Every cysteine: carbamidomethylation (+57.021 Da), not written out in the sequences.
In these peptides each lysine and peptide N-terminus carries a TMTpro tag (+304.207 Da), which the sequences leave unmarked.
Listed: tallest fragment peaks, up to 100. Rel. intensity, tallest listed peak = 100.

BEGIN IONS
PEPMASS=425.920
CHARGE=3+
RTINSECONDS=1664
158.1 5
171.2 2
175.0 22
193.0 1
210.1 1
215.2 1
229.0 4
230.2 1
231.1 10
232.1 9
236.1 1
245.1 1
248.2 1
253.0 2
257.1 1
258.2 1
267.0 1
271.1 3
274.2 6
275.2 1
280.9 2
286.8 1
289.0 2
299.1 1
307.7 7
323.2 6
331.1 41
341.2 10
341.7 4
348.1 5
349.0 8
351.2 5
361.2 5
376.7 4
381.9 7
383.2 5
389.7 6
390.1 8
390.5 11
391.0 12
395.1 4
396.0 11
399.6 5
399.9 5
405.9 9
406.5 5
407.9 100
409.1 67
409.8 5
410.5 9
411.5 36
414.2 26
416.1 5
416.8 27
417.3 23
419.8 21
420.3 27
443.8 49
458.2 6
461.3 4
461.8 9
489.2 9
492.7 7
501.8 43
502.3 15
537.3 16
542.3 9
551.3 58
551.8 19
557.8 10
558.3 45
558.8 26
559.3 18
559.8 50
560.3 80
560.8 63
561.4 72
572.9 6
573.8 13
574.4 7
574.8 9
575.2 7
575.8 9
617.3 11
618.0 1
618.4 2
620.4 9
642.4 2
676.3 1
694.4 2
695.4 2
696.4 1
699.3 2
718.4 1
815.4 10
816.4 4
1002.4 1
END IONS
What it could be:
* RPTGAQSVR (confidence 0.99)
Modified residues: only the fixed ones
Elemental formula: C47[13C]7H95N17[15N]2O16
Calculated monoisotopic mass: 1274.7380 Da
Cleavages seen: 8 of 8
Protein: Glycerol operon regulatory protein (KY5_7060c, A0A291QKI3)
Location: 15-23
Species: Streptomyces formicae
Annotation: 407.9 [y8^2+], 560.3 [y5], 551.3 [b8^2+], 558.3 [b2], 501.8 [b7^2+], 420.3 [precursor-H2O^3+], 175.0 [y1], 617.3 [y6], 815.4 [y8], 231.1 [b1^2+], 542.3 [b8-H2O^2+ or y5-H2O], 489.2 [y4], 458.2 [b6^2+], 274.2 [y2], 158.1 [y1-NH3], 361.2 [y3], 461.3 [b1], 816.4 [y8 M+1], 280.9 [y5^2+]

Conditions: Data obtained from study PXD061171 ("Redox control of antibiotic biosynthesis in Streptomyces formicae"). Material from Streptomyces formicae was analysed. Conditions of this sample: material: whole-cell biomass; medium: SFM agar; time: 5 days growth. Protease used: trypsin. Data were collected with CID fragmentation on Orbitrap Eclipse. Low-resolution MS/MS; allow 0.5 m/z on fragment masses.